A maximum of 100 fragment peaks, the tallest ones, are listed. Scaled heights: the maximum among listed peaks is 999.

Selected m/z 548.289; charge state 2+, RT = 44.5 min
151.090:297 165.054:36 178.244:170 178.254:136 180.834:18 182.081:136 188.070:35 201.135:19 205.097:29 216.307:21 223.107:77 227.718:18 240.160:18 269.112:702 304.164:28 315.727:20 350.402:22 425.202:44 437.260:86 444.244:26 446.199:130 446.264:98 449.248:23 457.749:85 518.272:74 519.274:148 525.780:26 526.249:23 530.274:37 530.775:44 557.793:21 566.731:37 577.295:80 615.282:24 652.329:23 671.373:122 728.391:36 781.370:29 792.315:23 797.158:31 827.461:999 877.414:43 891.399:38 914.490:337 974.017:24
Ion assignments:
182.081 → y1
269.112 → y2
425.202 → y4
444.244 → b4
457.749 → b9++
652.329 → y6
671.373 → b6
728.391 → b7
781.370 → y7
827.461 → b8
914.490 → b9
Peptide matches:
* KSVENLGVSY - 0.99
Mods: none | Theoretical neutral mass: 1094.5608 Da | Share of listed intensity explained: 57% | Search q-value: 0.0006 | Protein match: DNA primase large subunit (PRIM2, P49643) | Protein positions: 54-63 | Neutral mass: 1094.563 Da | Order not shown by the fragments: K1-V3, N5-L6

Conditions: Species: Homo sapiens. Immunopeptidome study searching for HLA class I ligands derived from upstream open reading frames (uORFs) in malignant and benign tissues to find tumor-associated antigens. This deposit holds only benign CD34-enriched hematopoietic progenitor cells from five donors, each measured in 3 to 5 technical replicate injections. The sample: material: CD34-enriched hematopoietic progenitor cells from mobilized blood; clinical group: benign (no hematological malignancy); extract: HLA class I peptides (W6/32 immunoaffinity); method: nano-LC-MS/MS, Orbitrap Fusion Lumos, CID, positive. The samples were not digested with a protease. Fragmentation = CID.